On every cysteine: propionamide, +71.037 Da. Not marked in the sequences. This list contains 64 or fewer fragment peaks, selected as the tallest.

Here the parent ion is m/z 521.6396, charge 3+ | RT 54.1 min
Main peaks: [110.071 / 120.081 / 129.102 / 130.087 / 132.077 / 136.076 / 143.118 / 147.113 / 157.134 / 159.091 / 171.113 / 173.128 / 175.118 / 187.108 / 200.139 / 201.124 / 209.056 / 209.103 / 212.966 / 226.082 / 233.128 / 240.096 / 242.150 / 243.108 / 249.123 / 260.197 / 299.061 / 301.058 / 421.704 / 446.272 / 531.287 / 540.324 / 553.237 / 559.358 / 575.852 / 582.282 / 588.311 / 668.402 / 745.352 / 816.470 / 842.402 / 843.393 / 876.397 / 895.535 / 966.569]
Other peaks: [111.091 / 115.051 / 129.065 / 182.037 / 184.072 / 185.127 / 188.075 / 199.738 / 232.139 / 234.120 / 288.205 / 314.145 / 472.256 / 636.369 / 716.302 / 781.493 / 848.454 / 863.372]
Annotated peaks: 147.113 y1 +K, 260.197 y2 +L, 668.402 y6, 781.493 y7 +L, 895.535 y8 +N, 966.569 y9 +A, 540.324 y10(2+) +L, 575.852 y11(2+) +A, 243.108 b2 +NQ, 314.145 b3 +A, 129.102 y1-H2O, 130.087 y1-NH3, 226.082 b2-NH3, 110.071 H immonium
Assignment: NQAVALANLGHLTLK
How sure: 99%
Formula: C69H119N21O20
Calculated monoisotopic mass: 1561.8940 Da
Share of listed intensity explained: 21%
Cleavages seen: 10 of 14
Source protein: SH3 domain and tetratricopeptide repeats 2 (SH3TC2, A0A3Q1NCD6)

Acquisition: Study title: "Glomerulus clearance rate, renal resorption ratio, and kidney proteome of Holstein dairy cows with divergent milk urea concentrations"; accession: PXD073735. The specimen is from Bos taurus. Conditions of this sample: strain: German Holstein; material: kidney cortex and medulla; medium: total mixed ration, 15% crude protein. Protease for the digest: trypsin. The measurements were made on Q Exactive HF.